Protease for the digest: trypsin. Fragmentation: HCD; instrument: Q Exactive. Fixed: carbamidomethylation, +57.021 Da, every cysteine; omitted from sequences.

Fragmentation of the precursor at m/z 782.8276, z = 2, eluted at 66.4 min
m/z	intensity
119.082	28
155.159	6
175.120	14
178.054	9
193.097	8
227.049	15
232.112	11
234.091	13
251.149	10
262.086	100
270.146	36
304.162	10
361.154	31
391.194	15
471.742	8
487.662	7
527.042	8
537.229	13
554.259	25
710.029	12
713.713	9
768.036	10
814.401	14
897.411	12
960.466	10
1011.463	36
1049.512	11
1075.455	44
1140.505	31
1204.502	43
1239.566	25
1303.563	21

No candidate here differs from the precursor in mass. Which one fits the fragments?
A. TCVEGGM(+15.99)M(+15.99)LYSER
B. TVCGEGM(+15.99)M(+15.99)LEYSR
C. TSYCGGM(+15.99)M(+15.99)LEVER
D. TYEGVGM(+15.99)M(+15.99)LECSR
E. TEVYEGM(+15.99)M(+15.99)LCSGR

A

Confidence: very high
Identified fragments: y1 175.120; y2 304.162; y3 391.194; y4 554.259; y9 1075.455; y10 1204.502; y11 1303.563; b2 262.086; b3 361.154; y4-NH3 537.229; y7-CH4SO 897.411; y9-CH4SO 1011.463; y10-CH4SO 1140.505; y11-CH4SO 1239.566; a2 234.091